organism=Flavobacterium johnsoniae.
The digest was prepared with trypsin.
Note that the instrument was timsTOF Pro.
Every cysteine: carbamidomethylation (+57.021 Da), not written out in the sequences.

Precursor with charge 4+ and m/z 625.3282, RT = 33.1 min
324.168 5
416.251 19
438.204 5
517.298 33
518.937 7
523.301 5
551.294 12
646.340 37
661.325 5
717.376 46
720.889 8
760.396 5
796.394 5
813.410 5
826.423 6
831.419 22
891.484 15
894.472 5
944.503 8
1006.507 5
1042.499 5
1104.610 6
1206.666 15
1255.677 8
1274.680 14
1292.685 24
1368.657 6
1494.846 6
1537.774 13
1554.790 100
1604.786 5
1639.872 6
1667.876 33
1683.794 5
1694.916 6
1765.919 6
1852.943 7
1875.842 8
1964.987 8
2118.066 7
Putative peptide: SVHNLTNKPLTSFDLNAETPTAK (confident, 99%)
Modifications: none
Calculated monoisotopic mass: 2497.2813 Da
Error: +1.0 ppm
Cleavages seen: 12 of 22
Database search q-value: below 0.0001
Protein's organism: Flavobacterium johnsoniae
Order taken from the database: S1-H3, T6-K8, P9-L10, T11-S12, F13-D14, P20-K23
What each peak is:
y(4) 416.251
y(5) 517.298
y(6) 646.340
y(7) 717.376
y(8) 831.419
y(9) 944.503
y(15) 1604.786
b(3) 324.168
b(4) 438.204
b(5) 551.294
b(8) 894.472
b(10) 1104.610
b(12) 1292.685
b(14) 1554.790
b(14)³⁺ 518.937
b(15) 1667.876
b(17) 1852.943
b(18)³⁺ 661.325
y(8)-H2O 813.410
y(10)-NH3 1042.499
b(12)-H2O 1274.680
b(14)-NH3 1537.774
b(18)-NH3 1964.987
a(5) 523.301
a(15) 1639.872